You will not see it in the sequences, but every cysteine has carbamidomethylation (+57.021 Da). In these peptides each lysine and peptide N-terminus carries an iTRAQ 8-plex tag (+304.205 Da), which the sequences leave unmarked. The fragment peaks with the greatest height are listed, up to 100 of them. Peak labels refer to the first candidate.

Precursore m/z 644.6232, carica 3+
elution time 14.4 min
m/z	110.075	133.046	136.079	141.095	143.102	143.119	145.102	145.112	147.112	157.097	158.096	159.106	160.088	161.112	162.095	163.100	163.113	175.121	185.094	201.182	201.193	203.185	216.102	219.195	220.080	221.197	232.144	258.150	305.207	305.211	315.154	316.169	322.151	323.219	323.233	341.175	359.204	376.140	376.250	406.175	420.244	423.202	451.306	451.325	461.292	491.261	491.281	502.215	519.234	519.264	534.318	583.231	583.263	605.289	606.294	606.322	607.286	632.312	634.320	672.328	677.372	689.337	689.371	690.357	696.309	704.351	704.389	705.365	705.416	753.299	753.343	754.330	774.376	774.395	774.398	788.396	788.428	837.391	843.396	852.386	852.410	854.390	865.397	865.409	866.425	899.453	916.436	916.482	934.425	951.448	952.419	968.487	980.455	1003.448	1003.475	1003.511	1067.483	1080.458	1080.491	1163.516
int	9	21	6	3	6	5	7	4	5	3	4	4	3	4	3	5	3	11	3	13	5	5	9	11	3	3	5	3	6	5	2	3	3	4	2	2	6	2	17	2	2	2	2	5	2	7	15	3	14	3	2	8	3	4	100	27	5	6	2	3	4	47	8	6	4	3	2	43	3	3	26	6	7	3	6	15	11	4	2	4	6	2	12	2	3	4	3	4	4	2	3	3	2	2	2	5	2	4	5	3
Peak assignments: [(175.12, "y1"), (305.21, "intact tag"), (322.15, "y2"), (359.20, "y3-CH4SO"), (376.25, "b1"), (406.18, "y3-NH3"), (423.20, "y3"), (491.28, "b2"), (519.23, "y4-CH4SO"), (583.23, "y4"), (606.29, "b3"), (632.31, "y5-CH4SO"), (677.37, "a4"), (689.34, "y6-CH4SO"), (696.31, "y5"), (705.37, "b4"), (753.34, "y6"), (852.41, "y7"), (865.40, "b5"), (934.43, "b6-H2O"), (952.42, "b6"), (980.46, "y8"), (1067.48, "y9"), (1080.49, "b7"), (1163.52, "y10-CH4SO")]
Top hit: ADDVCSQVGLCTM[+15.9949]R - 99%
Error: -19.4 ppm
Explained intensity: 49%
Cleavages seen: 13 of 13
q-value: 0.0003
Observed mass: 1930.848 Da
Order not shown by the fragments: none

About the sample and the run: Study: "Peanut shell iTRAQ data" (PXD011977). The specimen is from Arachis hypogaea. Recorded for this sample: run type: fraction series; material: shell; extract: high-pH reversed-phase peptide fraction; itraq channels: mixed treatment conditions. The protease used was trypsin. The spectra were recorded on TripleTOF 5600.